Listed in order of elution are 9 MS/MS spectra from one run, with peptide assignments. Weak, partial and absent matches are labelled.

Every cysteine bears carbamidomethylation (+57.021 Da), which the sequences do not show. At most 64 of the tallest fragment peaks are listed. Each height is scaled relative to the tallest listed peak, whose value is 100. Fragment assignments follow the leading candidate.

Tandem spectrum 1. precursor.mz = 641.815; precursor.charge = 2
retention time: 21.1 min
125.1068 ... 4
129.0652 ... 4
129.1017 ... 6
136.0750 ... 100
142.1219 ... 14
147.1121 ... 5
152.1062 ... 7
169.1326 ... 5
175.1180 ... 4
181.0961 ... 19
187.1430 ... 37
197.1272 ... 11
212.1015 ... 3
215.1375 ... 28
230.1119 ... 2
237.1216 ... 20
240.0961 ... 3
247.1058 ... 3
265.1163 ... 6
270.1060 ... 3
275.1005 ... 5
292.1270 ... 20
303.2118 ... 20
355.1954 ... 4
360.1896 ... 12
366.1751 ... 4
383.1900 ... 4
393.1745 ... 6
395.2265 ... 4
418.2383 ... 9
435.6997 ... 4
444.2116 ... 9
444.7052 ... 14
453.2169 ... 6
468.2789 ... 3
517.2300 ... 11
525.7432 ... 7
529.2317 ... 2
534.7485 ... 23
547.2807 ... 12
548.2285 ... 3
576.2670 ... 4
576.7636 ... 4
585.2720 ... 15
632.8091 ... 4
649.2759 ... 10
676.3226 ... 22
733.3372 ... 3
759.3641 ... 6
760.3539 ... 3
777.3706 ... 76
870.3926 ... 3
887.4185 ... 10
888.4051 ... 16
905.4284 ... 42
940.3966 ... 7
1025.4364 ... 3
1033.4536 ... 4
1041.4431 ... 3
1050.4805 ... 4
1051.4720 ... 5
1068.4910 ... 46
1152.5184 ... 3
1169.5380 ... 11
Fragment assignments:
| m/z | ion |
|---|---|
| 129.1017 | y1-H2O |
| 136.0750 | Imm-Y |
| 147.1121 | y1 |
| 187.1430 | a2 |
| 197.1272 | b2-H2O |
| 212.1015 | int. QT-H2O |
| 215.1375 | b2 |
| 230.1119 | int. QT |
| 237.1216 | int. TY-CO |
| 247.1058 | int. TY-H2O |
| 265.1163 | int. TY |
| 292.1270 | int. YQ |
| 303.2118 | y2 |
| 360.1896 | b3-H2O |
| 393.1745 | int. TYQ |
| 418.2383 | y3 |
| 444.2116 | y7-H2O²⁺ |
| 444.7052 | y7-NH3²⁺ |
| 453.2169 | y7²⁺ |
| 525.7432 | y8-H2O²⁺ |
| 534.7485 | y8²⁺ |
| 547.2807 | y4 |
| 576.2670 | y9-H2O²⁺ |
| 576.7636 | y9-NH3²⁺ |
| 585.2720 | y9²⁺ |
| 632.8091 | prec-H2O²⁺ |
| 676.3226 | y5 |
| 759.3641 | y6-H2O |
| 777.3706 | y6 |
| 887.4185 | y7-H2O |
| 888.4051 | y7-NH3 |
| 905.4284 | y7 |
| 1050.4805 | y8-H2O |
| 1051.4720 | y8-NH3 |
| 1068.4910 | y8 |
| 1152.5184 | y9-NH3 |
| 1169.5380 | y9 |
Top hit: LTYQTEEDRK
Estimated confidence: very strong, 99%
Next best: none
Modifications: none | Calculated mass: 1281.6201 Da | Specificity: one end was not made by the enzyme | Order not shown by the fragments: none

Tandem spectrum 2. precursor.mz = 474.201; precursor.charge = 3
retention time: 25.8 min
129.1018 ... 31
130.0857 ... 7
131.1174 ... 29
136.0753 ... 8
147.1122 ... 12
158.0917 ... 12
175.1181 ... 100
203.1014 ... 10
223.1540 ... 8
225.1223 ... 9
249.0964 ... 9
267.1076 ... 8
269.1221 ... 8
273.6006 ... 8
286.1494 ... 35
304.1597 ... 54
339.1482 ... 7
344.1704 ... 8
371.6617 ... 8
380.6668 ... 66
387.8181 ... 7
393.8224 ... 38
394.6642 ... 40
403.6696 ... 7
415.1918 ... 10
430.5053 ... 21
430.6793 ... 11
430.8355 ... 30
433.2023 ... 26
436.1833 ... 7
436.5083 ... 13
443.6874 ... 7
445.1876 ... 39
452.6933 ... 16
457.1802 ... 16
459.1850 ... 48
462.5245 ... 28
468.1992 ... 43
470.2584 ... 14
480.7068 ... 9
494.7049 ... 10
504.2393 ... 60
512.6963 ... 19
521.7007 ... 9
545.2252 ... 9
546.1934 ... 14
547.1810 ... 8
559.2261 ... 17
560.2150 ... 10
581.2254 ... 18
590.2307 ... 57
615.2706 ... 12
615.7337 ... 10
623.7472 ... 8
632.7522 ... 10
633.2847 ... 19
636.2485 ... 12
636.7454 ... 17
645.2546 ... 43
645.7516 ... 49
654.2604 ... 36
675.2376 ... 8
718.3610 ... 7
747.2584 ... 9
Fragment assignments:
| m/z | ion |
|---|---|
| 158.0917 | y1-NH3 |
| 175.1181 | y1 |
| 225.1223 | b2-NH3 |
| 273.6006 | b4²⁺ |
| 286.1494 | y2-H2O |
| 304.1597 | y2 |
| 393.8224 | y9³⁺ |
| 394.6642 | b6²⁺ |
| 415.1918 | y3-H2O |
| 433.2023 | y3 |
| 436.5083 | y10³⁺ |
| 459.1850 | b7²⁺ |
| 468.1992 | prec-H2O³⁺ |
| 494.7049 | b8²⁺ |
| 504.2393 | y4 |
| 512.6963 | y8-H2O²⁺ |
| 521.7007 | y8²⁺ |
| 546.1934 | b4 |
| 547.1810 | int. HE[Cation:Ca]LE |
| 559.2261 | b9²⁺ |
| 581.2254 | y9-H2O²⁺ |
| 590.2307 | y9²⁺ |
| 615.2706 | y5-H2O |
| 623.7472 | b10²⁺ |
| 633.2847 | y5 |
| 645.2546 | y10-H2O²⁺ |
| 645.7516 | y10-NH3²⁺ |
| 654.2604 | y10²⁺ |
Top hit: IQHELEEAEER with a calcium ion in place of two protons (+37.947 Da) (unlocalised)
Estimated confidence: weak, 45%
Next best: LQHELEEAEER + a calcium ion in place of two protons (+37.947 Da) (site open) (weak, 45%)
The sequence fits with Ile and with Leu.

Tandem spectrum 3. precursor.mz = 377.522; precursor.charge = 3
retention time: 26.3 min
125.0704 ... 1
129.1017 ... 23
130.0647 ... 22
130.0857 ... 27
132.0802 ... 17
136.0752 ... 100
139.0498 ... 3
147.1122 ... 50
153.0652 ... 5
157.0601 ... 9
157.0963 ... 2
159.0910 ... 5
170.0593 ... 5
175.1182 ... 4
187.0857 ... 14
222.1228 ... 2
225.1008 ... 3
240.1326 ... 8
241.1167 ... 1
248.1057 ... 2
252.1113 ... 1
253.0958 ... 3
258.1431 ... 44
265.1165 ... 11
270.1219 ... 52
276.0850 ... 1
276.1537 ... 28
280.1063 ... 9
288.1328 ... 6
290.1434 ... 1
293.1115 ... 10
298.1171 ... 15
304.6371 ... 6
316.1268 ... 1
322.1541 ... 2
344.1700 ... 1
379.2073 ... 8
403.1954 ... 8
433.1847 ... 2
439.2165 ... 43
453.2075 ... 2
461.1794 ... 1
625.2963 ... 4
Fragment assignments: nothing assigned
Top hit: unidentified

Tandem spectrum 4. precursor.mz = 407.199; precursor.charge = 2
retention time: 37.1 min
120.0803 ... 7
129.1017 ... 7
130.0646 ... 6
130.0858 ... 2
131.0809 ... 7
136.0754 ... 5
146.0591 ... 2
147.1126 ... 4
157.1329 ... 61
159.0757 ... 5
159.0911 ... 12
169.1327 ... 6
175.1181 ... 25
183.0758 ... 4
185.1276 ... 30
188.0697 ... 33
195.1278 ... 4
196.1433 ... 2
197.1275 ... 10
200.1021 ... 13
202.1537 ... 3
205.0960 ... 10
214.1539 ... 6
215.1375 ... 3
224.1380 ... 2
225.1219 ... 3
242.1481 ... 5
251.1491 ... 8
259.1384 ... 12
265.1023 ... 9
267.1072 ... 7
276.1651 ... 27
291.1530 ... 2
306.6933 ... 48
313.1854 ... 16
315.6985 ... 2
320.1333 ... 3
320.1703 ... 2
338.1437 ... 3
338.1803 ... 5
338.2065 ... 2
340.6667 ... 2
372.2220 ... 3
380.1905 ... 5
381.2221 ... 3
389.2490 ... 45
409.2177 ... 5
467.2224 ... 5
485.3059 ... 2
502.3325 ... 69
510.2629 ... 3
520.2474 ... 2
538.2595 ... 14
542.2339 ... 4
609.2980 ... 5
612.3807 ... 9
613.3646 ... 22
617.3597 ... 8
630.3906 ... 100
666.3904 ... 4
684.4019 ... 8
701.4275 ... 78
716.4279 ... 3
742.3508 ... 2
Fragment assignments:
| m/z | ion |
|---|---|
| 131.0809 | a2 |
| 159.0757 | b2 |
| 159.0911 | Imm-W |
| 205.0960 | y1 |
| 381.2221 | a4 |
| 409.2177 | b4 |
| 510.2629 | a5 |
| 520.2474 | b5-H2O |
| 538.2595 | b5 |
| 542.2339 | y4 |
| 609.2980 | b6 |
| 742.3508 | y6 |
Top hit: ASLHEAW
Estimated confidence: weak, 45%
Next best: ASIHEAW (weak, 45%)
The sequence fits with Ile and with Leu.

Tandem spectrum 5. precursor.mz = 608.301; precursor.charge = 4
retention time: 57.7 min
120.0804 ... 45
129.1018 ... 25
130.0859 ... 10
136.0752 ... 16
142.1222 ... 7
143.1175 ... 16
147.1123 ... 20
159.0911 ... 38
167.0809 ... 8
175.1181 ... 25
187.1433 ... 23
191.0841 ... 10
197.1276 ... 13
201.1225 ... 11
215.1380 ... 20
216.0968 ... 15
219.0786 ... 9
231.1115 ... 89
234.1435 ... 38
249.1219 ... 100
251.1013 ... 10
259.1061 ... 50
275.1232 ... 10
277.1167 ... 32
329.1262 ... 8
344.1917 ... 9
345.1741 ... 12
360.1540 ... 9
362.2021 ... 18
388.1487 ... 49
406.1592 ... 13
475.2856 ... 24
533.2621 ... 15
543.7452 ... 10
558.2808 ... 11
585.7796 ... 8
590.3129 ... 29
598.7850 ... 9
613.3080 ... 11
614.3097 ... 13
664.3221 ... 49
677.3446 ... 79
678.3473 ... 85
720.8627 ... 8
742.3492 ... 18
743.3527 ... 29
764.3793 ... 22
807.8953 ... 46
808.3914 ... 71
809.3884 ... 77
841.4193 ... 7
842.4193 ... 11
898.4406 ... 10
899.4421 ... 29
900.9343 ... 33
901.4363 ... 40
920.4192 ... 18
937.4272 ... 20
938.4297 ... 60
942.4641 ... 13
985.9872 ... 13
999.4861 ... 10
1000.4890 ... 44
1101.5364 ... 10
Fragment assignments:
| m/z | ion |
|---|---|
| 120.0804 | Imm-F |
| 159.0911 | Imm-W |
| 175.1181 | y1 |
| 191.0841 | a2 |
| 219.0786 | b2 |
| 329.1262 | b3-H2O |
| 558.2808 | y8²⁺ |
| 664.3221 | y10²⁺ |
| 720.8627 | y11²⁺ |
| 764.3793 | y12²⁺ |
| 807.8953 | y13²⁺ |
| 808.3914 | y13²⁺+i |
| 900.9343 | y14²⁺ |
| 901.4363 | y14²⁺+i |
| 985.9872 | y16²⁺ |
Top hit: MSQLGIWSSIPDRPEHFHHR
Estimated confidence: strong, 90%
Next best: none
Modifications: none | Calculated mass: 2429.1811 Da | Specificity: one end was not made by the enzyme | Order not shown by the fragments: M1-S2, Q3-L4, G5-I6, P11-D12, R13-H19

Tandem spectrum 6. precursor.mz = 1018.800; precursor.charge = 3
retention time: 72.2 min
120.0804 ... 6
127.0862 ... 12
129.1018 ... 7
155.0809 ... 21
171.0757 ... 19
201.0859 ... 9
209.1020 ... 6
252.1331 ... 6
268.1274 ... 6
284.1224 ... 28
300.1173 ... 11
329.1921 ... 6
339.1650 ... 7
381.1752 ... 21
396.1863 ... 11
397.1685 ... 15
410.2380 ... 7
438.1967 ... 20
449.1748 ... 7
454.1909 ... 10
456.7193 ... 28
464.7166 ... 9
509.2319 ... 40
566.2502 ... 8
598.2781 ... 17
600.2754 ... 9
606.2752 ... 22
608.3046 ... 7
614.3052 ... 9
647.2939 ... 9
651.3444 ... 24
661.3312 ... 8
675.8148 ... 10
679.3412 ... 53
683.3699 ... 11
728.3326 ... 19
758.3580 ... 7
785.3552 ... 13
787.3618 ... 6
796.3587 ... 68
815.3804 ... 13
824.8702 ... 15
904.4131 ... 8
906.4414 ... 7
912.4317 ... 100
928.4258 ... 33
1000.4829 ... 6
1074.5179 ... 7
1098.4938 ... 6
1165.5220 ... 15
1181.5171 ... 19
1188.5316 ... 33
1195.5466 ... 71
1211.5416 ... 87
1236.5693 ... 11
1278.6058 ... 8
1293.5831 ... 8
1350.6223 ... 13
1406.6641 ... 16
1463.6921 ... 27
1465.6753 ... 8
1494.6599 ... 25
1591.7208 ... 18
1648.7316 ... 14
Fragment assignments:
| m/z | ion |
|---|---|
| 120.0804 | Imm-F |
| 127.0862 | int. GP-CO |
| 155.0809 | int. GP |
| 171.0757 | int. P[Oxidation]G |
| 252.1331 | int. GPP |
| 268.1274 | int. P[Oxidation]GP |
| 284.1224 | int. PGE |
| 300.1173 | int. GEP[Oxidation] |
| 329.1921 | y3 |
| 339.1650 | int. PP[Oxidation]GA |
| 381.1752 | int. P[Oxidation]GPP[Oxidation] |
| 396.1863 | int. P[Oxidation]GPQ |
| 397.1685 | int. PGEP[Oxidation] |
| 438.1967 | int. P[Oxidation]GPP[Oxidation]G |
| 454.1909 | int. PGEP[Oxidation]G |
| 456.7193 | y10²⁺ |
| 509.2319 | int. P[Oxidation]GPP[Oxidation]GA |
| 600.2754 | int. P[Oxidation]GPQGF |
| 606.2752 | y13²⁺ |
| 608.3046 | b7 |
| 614.3052 | y6 |
| 651.3444 | a8 |
| 661.3312 | b8-H2O |
| 679.3412 | b8 |
| 758.3580 | y8 |
| 796.3587 | y17²⁺ |
| 815.3804 | y9 |
| 824.8702 | y18²⁺ |
| 912.4317 | y10 |
| 1074.5179 | b12 |
| 1098.4938 | y12 |
| 1188.5316 | y25²⁺ |
| 1211.5416 | y13 |
| 1278.6058 | b14 |
| 1406.6641 | b15 |
| 1463.6921 | b16 |
| 1494.6599 | y16 |
| 1591.7208 | y17 |
| 1648.7316 | y18 |
Top hit: GLP[Oxidation]GPP[Oxidation]GAP[Oxidation]GPQGFQGPPGEP[Oxidation]GEPGGSGPMGPR
Estimated confidence: very weak, 15%
Next best: GLP[Oxidation]GPP[Oxidation]GAP[Oxidation]GPQGFQGPP[Oxidation]GEPGEPGGSGPMGPR (very weak, 15%)
The site of the modification is ambiguous.

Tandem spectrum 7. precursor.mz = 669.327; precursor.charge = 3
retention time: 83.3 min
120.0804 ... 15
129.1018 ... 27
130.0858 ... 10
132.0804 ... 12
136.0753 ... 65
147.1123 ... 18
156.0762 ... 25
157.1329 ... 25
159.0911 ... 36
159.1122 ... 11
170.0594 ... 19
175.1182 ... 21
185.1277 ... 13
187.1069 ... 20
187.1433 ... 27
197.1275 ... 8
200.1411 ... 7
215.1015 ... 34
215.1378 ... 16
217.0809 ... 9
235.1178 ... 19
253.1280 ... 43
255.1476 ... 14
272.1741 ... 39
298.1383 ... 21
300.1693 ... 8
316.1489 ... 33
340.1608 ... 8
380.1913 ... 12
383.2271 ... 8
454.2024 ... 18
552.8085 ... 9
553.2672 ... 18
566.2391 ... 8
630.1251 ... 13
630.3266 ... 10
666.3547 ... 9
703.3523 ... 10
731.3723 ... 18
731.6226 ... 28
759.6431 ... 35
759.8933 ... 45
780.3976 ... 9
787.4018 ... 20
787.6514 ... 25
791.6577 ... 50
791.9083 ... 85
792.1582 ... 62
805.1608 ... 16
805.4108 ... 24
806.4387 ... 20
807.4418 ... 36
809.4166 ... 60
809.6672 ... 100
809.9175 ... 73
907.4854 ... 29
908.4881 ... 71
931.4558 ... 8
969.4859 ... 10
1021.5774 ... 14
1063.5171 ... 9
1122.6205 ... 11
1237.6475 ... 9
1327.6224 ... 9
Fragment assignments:
| m/z | ion |
|---|---|
| 136.0753 | Imm-Y |
| 156.0762 | y1 |
| 159.0911 | Imm-W |
| 235.1178 | y2-H2O |
| 253.1280 | y2 |
| 272.1741 | a2 |
| 300.1693 | b2 |
| 340.1608 | y3 |
| 454.2024 | y4 |
| 553.2672 | y5 |
| 666.3547 | y6 |
| 780.3976 | y7 |
| 1063.5171 | b9 |
| 1327.6224 | y12 |
Top hit: WILEHPESAYNLVNSPH
Estimated confidence: very strong, 99%
Next best: none
Modifications: none | Calculated mass: 2004.9694 Da | Specificity: one end was not made by the enzyme | Order not shown by the fragments: W1-I2, L3-H5, P6-A9

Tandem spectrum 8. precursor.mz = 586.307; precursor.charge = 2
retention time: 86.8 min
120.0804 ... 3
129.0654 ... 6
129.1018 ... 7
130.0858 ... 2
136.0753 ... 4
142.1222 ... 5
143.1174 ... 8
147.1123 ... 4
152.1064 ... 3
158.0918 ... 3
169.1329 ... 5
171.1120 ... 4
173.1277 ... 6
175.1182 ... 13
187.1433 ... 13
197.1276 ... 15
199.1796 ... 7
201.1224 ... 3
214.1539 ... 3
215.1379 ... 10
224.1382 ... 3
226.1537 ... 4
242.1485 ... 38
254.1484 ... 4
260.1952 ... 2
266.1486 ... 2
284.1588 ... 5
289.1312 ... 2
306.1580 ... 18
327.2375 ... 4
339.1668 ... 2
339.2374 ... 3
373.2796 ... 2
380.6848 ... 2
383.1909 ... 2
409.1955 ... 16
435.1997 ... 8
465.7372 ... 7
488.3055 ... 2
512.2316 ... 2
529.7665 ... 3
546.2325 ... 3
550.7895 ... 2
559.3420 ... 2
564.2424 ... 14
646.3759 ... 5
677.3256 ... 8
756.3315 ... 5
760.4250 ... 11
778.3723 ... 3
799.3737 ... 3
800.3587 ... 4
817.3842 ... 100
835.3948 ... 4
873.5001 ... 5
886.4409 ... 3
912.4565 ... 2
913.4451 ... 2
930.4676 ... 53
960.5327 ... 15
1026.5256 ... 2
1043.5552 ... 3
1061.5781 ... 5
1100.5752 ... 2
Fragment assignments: nothing assigned
Top hit: no reliable match

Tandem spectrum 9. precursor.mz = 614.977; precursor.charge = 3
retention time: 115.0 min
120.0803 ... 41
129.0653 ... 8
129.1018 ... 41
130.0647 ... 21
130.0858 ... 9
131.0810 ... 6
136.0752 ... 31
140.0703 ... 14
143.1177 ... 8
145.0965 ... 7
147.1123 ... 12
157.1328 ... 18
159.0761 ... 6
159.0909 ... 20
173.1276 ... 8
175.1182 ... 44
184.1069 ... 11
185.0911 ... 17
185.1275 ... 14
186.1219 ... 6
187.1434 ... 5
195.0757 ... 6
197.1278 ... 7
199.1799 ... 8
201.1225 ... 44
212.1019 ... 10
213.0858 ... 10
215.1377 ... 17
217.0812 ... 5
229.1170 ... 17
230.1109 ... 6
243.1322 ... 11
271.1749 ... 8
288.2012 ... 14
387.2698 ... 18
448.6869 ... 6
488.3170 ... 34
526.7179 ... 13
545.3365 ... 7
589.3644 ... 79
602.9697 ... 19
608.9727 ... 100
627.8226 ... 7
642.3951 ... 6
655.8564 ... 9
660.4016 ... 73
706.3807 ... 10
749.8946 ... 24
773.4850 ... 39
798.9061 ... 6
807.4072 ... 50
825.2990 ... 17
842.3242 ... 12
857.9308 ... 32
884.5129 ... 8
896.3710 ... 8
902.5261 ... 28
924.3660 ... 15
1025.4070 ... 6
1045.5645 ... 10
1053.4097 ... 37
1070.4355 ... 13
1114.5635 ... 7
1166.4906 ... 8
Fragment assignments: nothing assigned
Top hit: no reliable match

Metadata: In terms of species, the sample is from Mus musculus. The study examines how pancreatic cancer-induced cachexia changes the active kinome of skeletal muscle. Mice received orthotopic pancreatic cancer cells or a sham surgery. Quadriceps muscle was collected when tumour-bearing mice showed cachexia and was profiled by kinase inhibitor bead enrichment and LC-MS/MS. Recorded for this sample: strain: C57BL/6J; material: quadriceps muscle; extract: multiplexed kinase inhibitor bead enrichment. The peptides come from proteins digested with trypsin. MS2 spectra: HCD, acquired on Q Exactive HF.